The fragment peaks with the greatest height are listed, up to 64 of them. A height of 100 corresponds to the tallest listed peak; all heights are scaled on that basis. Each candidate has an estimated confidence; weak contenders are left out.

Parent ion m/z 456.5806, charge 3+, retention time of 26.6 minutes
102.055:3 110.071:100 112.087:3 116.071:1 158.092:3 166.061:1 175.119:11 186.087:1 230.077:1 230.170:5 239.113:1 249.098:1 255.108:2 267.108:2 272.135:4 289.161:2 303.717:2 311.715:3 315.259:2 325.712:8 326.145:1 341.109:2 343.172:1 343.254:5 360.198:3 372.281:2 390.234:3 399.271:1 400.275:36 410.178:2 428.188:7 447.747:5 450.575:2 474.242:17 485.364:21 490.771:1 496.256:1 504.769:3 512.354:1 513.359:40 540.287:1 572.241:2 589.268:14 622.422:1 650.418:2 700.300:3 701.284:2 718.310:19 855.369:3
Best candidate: [+229.1629]-LGIHEDNANR
Certainty: secure
Also possible: nothing close
Mods: a TMT 6/10/11-plex tag on the N-terminus; Calculated monoisotopic mass: 1366.7156 Da; Share of listed intensity explained: 95%; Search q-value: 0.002; Precursor neutral mass: 1366.720 Da; Residues the ladder does not order: none
Ion assignments: 102.055 E immonium, 110.071 H immonium, 112.087 R-NH3 immonium, 158.092 y_1-NH3+, 175.119 y_1+, 186.087 internal NA, 230.077 internal DN, 230.170 cleaved tag, 239.113 internal HE-CO, 249.098 internal HE-H2O, 267.108 internal HE, 272.135 y_2-NH3+, 289.161 y_2+, 315.259 a_1+, 325.712 b_4++, 343.172 y_3-NH3+, 343.254 b_1+, 360.198 y_3+, 372.281 a_2+, 390.234 b_5++, 400.275 b_2+, 428.188 y_7++, 447.747 b_6++, 450.575 parent-H2O+++, 474.242 y_4+, 485.364 a_3+, 496.256 b_7-NH3++, 504.769 b_7++, 513.359 b_3+, 540.287 b_8++, 572.241 y_5-NH3+, 589.268 y_5+, 622.422 a_4+, 650.418 b_4+, 700.300 y_6-H2O+, 701.284 y_6-NH3+, 718.310 y_6+, 855.369 y_7+

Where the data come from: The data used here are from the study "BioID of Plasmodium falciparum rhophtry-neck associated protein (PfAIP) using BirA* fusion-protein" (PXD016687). Sample origin: Plasmodium falciparum. Sample conditions: material: schizont-infected erythrocytes; genotype: PfAIP-2xFKBP-GFP with mCherry-FRB-BirA* ligase; extract: streptavidin enrichment of biotinylated proteins; method: TMT labelling, nanoLC-MS/MS Q Exactive Plus, positive DDA; mixed samples: rapalog-treated and untreated. Digestion protease: trypsin.